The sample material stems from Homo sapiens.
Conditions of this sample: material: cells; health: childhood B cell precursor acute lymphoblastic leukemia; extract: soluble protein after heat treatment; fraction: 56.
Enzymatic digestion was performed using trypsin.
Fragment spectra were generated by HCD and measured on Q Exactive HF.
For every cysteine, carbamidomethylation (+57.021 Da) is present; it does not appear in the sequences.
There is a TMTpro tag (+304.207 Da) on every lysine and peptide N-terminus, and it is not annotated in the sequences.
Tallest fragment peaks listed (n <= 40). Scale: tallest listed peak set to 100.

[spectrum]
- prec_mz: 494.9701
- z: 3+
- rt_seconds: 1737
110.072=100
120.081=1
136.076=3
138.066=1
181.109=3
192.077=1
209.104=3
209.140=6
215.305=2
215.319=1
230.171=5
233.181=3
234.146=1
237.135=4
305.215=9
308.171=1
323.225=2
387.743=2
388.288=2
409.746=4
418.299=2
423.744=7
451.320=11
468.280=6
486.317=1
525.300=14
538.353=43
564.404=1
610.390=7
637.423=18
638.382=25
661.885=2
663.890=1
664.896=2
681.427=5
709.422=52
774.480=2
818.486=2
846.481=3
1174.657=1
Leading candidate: YGLAHVSK, firm
Mods: only the fixed ones
Formula: C56[13C]14H113N13[15N]4O17
Calculated monoisotopic mass: 1481.8851 Da
Matched intensity: 90%
Protein: Alpha-L-iduronidase (IDUA, P35475)
Measured neutral mass: 1481.888 Da
Matched peaks: H immonium at 110.072 | Y immonium at 136.076 | internal AH-28 at 181.109 | internal AH at 209.104 | internal HV-28 at 209.140 | internal HV at 237.135 | whole tag at 305.215 | internal AHV at 308.171 | y4(2+) at 387.743 | b5(2+) at 423.744 | y1 at 451.320 | b1 at 468.280 | b2 at 525.300 | y2 at 538.353 | a3 at 610.390 | y3 at 637.423 | b3 at 638.382 | a4 at 681.427 | b4 at 709.422 | y4 at 774.480 | a5 at 818.486 | b5 at 846.481